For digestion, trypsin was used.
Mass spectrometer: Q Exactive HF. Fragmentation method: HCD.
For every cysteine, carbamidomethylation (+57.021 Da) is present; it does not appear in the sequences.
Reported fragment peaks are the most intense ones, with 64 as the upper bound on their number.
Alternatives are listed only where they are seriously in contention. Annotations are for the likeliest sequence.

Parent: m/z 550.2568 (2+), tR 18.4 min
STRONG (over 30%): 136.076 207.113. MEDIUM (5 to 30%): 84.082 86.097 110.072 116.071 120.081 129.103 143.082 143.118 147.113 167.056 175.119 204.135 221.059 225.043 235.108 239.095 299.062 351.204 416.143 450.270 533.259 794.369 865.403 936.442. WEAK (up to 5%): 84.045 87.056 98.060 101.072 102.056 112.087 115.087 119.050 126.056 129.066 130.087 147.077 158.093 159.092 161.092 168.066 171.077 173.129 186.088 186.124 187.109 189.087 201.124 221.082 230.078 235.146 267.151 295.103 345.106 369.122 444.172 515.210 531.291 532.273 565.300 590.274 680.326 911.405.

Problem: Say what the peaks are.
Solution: 84.082 = imm. K-NH3; 87.056 = imm. N; 115.087 = int(AA-CO); 120.081 = imm. F; 129.103 = y1-H2O; 130.087 = y1-NH3; 136.076 = imm. Y; 143.082 = int(AA); 147.113 = y1; 158.093 = int(AN-CO); 186.088 = int(AN); 186.124 = y2-H2O; 187.109 = y2-NH3; 204.135 = y2; 207.113 = a2; 230.078 = int(ND); 235.108 = b2; 345.106 = int(NDD); 351.204 = y3; 416.143 = int(ANDD); 444.172 = int(NDDV); 450.270 = y4; 565.300 = y5; 680.326 = y6; 794.369 = y7; 865.403 = y8; 936.442 = y9

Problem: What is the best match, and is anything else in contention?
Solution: YAANDDVFGK
Reliability: 99%

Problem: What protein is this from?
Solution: Dipeptidyl peptidase 1 (BN1205_055330, B9QIL3), residues 406 to 415.